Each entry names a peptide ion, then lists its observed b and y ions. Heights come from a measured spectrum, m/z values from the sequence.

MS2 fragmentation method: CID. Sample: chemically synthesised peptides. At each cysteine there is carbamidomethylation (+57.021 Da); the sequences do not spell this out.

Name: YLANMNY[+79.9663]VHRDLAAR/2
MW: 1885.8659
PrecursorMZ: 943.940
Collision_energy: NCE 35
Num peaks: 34
317.193 13 y3
348.192 4 b3
430.277 100 y4
469.270 11 y8++
545.304 40 y5
590.785 3 y9++
593.275 7 b5
647.806 7 y10++
671.792 2 b10++
701.405 15 y6
707.318 6 b6
713.326 22 y11++
729.305 7 b11++
770.348 56 y12++
785.847 6 b12++
805.867 83 y13++
821.366 13 b13++
838.464 30 y7
856.884 6 b14++
862.409 36 y14++
937.533 3 y8
950.348 1 b7
1049.416 6 b8
1180.562 10 y9
1186.475 15 b9
1294.605 11 y10
1342.576 12 b10
1425.646 2 y11
1457.603 46 b11
1570.687 8 b12
1610.726 3 y13
1641.724 15 b13
1712.761 14 b14
1723.810 4 y14

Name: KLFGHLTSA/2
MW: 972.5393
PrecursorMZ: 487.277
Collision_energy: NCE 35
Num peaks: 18
177.087 26 y2
242.186 20 b2
278.135 23 y3
348.713 9 b6++
389.255 14 b3
391.219 9 y4
399.237 77 b7++
423.229 6 y8++
442.753 100 b8++
446.276 6 b4
528.278 9 y5
583.335 31 b5
585.299 29 y6
696.419 57 b6
732.367 51 y7
797.467 46 b7
845.452 34 y8
884.499 6 b8

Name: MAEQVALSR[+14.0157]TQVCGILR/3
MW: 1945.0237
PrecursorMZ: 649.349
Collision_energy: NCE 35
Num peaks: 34
203.085 2 b2
288.203 1 y2
309.673 1 y5++
332.127 6 b3
359.207 3 y6++
401.287 1 y3
423.237 1 y7++
458.309 4 y4
460.186 7 b4
473.761 1 y8++
500.766 9 b9++
551.290 7 b10++
559.254 43 b5
602.335 30 y10++
615.319 13 b11++
618.339 16 y5
630.292 12 b6
658.877 31 y11++
664.853 6 b12++
694.396 100 y12++
717.408 17 y6
743.376 6 b7
743.930 40 y13++
744.869 6 b13++
773.379 2 b14++
807.959 33 y14++
830.408 7 b8
845.466 6 y7
872.480 39 y15++
886.463 3 b16++
907.999 22 y16++
946.514 13 y8
1000.524 2 b9
1101.572 1 b10

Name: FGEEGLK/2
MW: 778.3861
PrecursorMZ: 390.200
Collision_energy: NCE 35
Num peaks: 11
147.113 7 y1
205.097 29 b2
260.197 2 y2
316.666 1 y6++
317.218 14 y3
334.140 8 b3
446.261 18 y4
463.182 5 b4
575.304 54 y5
632.325 100 y6
633.288 37 b6

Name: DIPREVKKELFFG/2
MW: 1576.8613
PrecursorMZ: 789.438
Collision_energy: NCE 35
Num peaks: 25
370.176 2 y3
370.703 1 y6++
482.272 5 b4
483.260 3 y4
483.790 1 b8++
548.311 4 b9++
548.805 2 y9++
604.854 22 b10++
611.315 7 b5
612.303 5 y5
626.856 2 y10++
675.382 38 y11++
678.388 97 b11++
710.383 10 b6
731.924 82 y12++
740.398 15 y6
751.922 100 b12++
838.478 19 b7
868.493 4 y7
966.573 15 b8
967.561 10 y8
1095.616 8 b9
1096.604 4 y9
1208.700 8 b10
1349.758 2 y11

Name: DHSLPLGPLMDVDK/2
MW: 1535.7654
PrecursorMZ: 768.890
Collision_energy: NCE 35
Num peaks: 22
253.093 11 b2
340.125 7 b3
361.208 2 y3
453.209 13 b4
476.235 3 y4
542.789 2 y10++
599.331 1 y11++
607.276 1 y5
663.346 5 b6
711.376 10 y13++
720.367 4 b7
817.412 8 y7
874.434 11 y8
930.504 2 b9
987.518 3 y9
1061.545 3 b10
1084.571 100 y10
1176.572 2 b11
1197.655 14 y11
1275.640 2 b12
1284.687 18 y12
1390.667 2 b13

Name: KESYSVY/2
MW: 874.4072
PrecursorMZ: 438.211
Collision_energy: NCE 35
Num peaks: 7
182.081 43 y1
281.150 3 y2
347.674 2 b6++
368.182 1 y3
508.240 2 b4
595.272 4 b5
694.341 100 b6

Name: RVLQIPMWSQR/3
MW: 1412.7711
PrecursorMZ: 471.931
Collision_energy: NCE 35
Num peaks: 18
249.163 3 b4++
288.648 3 y4++
303.178 1 y2
305.705 10 b5++
354.232 9 b6++
390.210 6 y3
402.695 100 y6++
419.752 4 b7++
459.237 3 y7++
497.319 23 b4
512.792 5 b8++
556.308 1 b9++
576.289 10 y4
610.404 46 b5
620.337 2 b10++
707.329 3 y5
804.382 23 y6
838.497 2 b7

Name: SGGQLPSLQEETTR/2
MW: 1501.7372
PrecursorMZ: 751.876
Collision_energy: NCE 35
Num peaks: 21
330.141 6 b4
377.214 2 y3
443.225 22 b5
506.257 3 y4
530.767 2 y9++
540.278 1 b6
587.309 4 y10++
627.310 1 b7
635.299 5 y5
651.338 1 y11++
679.849 3 y12++
708.360 1 y13++
740.394 5 b8
763.358 6 y6
868.452 3 b9
876.442 2 y7
963.474 4 y8
997.495 2 b10
1060.527 100 y9
1126.537 4 b11
1173.611 9 y10

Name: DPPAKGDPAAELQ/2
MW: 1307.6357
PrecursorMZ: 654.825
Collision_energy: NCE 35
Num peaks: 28
213.087 1 b2
260.160 20 y2
310.140 1 b3
381.177 3 b4
389.203 5 y3
425.209 1 b9++
460.240 9 y4
464.740 2 y9++
500.259 1 y10++
509.272 10 b5
525.249 50 b11++
531.277 3 y5
548.785 15 y11++
566.293 11 b6
581.791 100 b12++
597.312 28 y12++
628.330 26 y6
681.320 17 b7
743.357 2 y7
778.373 2 b8
800.378 5 y8
849.410 11 b9
920.447 24 b10
928.473 4 y9
999.511 2 y10
1049.490 56 b11
1096.563 7 y11
1162.574 51 b12

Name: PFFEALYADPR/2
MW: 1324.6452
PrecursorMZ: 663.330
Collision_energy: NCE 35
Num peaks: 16
245.128 3 b2
272.172 80 y2
387.199 4 y3
392.197 3 b3
458.236 5 y4
521.239 7 b4
592.277 12 b5
621.299 20 y5
705.361 19 b6
734.383 13 y6
805.420 10 y7
868.424 16 b7
934.463 7 y8
939.461 15 b8
1054.488 100 b9
1081.531 14 y9

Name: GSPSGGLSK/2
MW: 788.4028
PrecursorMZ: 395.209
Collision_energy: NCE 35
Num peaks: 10
145.061 3 b2
147.113 2 y1
323.182 100 y7++
329.146 2 b4
366.698 7 y8++
386.167 26 b5
461.272 2 y5
548.304 2 y6
643.305 1 b8
645.357 13 y7

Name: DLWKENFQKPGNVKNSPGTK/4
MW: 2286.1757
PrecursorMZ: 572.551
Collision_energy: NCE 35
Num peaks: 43
201.621 25 y4++
229.118 7 b2
315.510 4 y9+++
366.206 5 y7++
397.205 2 b9+++
402.235 11 y4
415.198 5 b3
415.740 4 y8++
467.227 2 b7++
472.762 4 y9++
486.577 2 b12+++
489.267 11 y5
501.272 7 y10++
519.600 4 b13+++
531.256 2 b8++
539.290 31 y15+++
543.293 4 b4
549.799 91 y11++
562.298 2 b14+++
582.304 18 y16+++
600.313 4 b15+++
603.310 40 y6
613.846 35 y12++
625.002 100 y17+++
629.323 4 b16+++
661.674 2 b17+++
672.335 13 b5
677.875 5 y13++
687.029 67 y18+++
714.364 7 b19+++
729.362 15 b12++
731.405 11 y7
751.410 7 y14++
778.896 7 b13++
786.378 11 b6
808.431 7 y15++
830.473 2 y8
842.944 7 b14++
872.952 22 y16++
933.446 4 b7
944.516 2 y9
1061.505 5 b8
1098.590 4 y11